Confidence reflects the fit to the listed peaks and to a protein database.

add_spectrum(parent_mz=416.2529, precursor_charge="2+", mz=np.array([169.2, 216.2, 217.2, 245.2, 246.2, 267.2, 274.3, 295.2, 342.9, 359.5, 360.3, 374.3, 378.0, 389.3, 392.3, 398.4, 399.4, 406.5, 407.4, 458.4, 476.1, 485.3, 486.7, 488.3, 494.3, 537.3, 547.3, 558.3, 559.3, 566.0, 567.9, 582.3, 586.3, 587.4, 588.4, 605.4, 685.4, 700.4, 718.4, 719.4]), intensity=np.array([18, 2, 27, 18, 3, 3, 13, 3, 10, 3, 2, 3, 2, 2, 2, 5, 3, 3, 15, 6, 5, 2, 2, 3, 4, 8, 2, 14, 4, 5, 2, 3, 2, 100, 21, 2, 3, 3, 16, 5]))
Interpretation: LMEVLVK [very strong]
Mods: none
Formula: C38H70N8O10S
Precursor mass error: -2.8 ppm
Matched intensity: 64%
Backbone bonds with an ion: 5 of 6
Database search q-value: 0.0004
Precursor neutral mass: 830.491 Da
Stretches of unproven order: V4-L5
Fragment assignments: 217.2: a2, 245.2: b2, 246.2: y2, 374.3: b3, 407.4: precursor-H2O 2+, 458.4: y4, 586.3: b5, 587.4: y5, 588.4: y5 iso1, 685.4: b6, 700.4: y6-H2O, 718.4: y6, 719.4: y6 iso1

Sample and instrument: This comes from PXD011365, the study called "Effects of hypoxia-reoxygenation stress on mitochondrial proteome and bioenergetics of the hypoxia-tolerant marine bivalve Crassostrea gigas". The sample derives from Magallana gigas. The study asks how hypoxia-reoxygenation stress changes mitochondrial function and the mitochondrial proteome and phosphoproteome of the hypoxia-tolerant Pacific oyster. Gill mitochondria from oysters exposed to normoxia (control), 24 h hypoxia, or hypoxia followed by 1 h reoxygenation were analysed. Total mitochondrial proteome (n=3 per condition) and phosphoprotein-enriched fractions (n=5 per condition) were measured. The sample: material: gill mitochondria; extract: phosphoprotein-enriched mitochondrial proteins. Enzymatic digestion was performed using trypsin. Fragments were measured at unit resolution, so match them within 0.5 m/z.